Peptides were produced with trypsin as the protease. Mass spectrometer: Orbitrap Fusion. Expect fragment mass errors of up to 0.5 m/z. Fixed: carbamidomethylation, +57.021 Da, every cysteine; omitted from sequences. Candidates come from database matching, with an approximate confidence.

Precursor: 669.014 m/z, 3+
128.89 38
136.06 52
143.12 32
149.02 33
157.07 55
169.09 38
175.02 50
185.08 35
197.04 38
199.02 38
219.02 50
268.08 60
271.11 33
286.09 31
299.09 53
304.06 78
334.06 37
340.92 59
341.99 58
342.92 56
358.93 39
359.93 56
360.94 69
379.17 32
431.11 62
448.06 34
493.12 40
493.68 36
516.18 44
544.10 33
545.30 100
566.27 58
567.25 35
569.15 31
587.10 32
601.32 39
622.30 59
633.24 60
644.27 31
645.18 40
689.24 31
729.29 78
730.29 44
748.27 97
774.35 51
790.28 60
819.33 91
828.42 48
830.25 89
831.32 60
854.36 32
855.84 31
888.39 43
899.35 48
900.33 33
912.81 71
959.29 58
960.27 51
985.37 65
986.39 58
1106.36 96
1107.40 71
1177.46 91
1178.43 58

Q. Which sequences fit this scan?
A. KGLPVAYVAFEGEQHGFR
Est. probability: 99%

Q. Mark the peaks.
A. 136.06 Imm-Y | 175.02 y1 | 271.11 a3 | 299.09 b3 | 304.06 y2-H2O | 379.17 y3 | 516.18 y4 | 566.27 b6 | 644.27 y5 | 729.29 b7 | 730.29 b7 isotope | 828.42 b8 | 830.25 y7 | 831.32 y7 isotope | 899.35 b9 | 900.33 b9 isotope | 959.29 y8 | 1106.36 y9 | 1107.40 y9 isotope | 1177.46 y10 | 1178.43 y10 isotope

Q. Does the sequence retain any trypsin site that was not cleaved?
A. Yes; the enzyme missed 1, after K1.